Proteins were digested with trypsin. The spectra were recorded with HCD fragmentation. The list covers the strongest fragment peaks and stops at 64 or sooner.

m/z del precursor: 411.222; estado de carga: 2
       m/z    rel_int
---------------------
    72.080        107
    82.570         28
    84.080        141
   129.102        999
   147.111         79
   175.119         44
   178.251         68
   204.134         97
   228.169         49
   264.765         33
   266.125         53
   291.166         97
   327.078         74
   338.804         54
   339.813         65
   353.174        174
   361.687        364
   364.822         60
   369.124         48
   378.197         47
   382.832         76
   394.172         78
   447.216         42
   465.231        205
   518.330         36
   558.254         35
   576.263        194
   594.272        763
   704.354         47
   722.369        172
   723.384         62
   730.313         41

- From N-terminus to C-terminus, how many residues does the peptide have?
  Length: 8 residues.

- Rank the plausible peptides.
  VKESSSGK (confidence 99%)

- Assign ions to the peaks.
  imm. V (72.08); imm. K-NH3 (84.08); y1-H2O (129.10); y1 (147.11); y2 (204.13); b2 (228.17); y3 (291.17); y7-NH3^2 (353.17); y7^2 (361.69); y4 (378.20); y5-H2O (447.22); y5 (465.23); y6-H2O (576.26); y6 (594.27); y7-H2O (704.35); y7 (722.37)